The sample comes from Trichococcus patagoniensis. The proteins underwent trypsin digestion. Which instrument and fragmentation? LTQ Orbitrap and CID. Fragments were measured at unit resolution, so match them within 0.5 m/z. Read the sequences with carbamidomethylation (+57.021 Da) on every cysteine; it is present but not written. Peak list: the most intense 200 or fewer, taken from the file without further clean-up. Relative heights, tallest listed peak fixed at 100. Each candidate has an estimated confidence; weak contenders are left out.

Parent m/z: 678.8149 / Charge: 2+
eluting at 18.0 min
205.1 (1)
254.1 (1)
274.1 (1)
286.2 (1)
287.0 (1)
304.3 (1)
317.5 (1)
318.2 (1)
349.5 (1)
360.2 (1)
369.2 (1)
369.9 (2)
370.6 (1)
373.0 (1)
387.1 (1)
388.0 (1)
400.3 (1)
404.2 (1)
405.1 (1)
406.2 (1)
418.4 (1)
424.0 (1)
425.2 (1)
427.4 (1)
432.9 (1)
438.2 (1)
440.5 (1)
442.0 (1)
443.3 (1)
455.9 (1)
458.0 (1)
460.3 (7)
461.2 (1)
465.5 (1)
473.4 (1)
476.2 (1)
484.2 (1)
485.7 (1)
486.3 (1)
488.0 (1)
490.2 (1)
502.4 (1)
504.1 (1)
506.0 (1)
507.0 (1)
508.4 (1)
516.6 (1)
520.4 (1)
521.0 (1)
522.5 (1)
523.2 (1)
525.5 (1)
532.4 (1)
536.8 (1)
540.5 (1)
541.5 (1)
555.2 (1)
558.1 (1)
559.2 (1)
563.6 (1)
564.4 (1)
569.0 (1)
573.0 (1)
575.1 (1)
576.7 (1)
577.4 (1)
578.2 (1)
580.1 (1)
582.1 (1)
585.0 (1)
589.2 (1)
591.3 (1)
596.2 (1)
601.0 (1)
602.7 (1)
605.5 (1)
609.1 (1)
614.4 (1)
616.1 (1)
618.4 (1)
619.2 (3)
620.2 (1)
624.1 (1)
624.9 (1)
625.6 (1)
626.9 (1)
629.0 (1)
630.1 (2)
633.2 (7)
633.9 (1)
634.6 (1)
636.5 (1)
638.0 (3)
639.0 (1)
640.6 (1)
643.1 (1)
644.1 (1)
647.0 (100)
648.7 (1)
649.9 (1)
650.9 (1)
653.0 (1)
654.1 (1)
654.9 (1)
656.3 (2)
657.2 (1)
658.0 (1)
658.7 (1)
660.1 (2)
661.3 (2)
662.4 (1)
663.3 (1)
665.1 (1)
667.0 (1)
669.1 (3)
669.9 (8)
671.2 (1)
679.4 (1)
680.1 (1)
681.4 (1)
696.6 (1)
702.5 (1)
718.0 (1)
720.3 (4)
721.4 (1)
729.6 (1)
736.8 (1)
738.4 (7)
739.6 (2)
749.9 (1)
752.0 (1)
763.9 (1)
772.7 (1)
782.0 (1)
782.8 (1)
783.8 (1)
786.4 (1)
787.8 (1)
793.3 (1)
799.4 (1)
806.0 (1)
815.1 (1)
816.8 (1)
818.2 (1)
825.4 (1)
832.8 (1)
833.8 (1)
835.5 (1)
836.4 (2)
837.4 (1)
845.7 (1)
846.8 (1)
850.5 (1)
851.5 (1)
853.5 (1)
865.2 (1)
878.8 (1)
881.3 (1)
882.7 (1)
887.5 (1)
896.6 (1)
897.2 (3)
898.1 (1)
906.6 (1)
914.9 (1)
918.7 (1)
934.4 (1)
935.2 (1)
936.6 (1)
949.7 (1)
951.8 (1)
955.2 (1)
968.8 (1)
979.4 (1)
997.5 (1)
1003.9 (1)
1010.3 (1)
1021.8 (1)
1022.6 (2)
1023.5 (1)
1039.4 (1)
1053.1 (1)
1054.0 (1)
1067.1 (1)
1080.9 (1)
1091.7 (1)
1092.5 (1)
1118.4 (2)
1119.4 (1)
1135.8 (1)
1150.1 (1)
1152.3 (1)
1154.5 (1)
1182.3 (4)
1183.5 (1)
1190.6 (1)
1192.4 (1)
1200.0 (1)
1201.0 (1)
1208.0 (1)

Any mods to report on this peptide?
Affirmative: oxidation on M1.

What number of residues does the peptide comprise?
11 residues long.

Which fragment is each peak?
460.3 y3 | 461.2 y3 isotope | 619.2 b6 | 620.2 b6 isotope | 669.9 precursor-H2O(2+) | 720.3 y5-H2O | 721.4 y5-H2O isotope | 738.4 y5 | 739.6 y5 isotope | 897.2 b8 | 898.1 b8 isotope | 1182.3 b10 | 1183.5 b10 isotope

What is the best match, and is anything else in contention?
M[Oxidation]GISVDYDRER (99%)

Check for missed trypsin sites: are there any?
The peptide has 1, after R9.

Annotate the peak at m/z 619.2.
The peak at m/z 619.2 comes from b6, that is, the first 6 residues (MGISVD), charge 1+.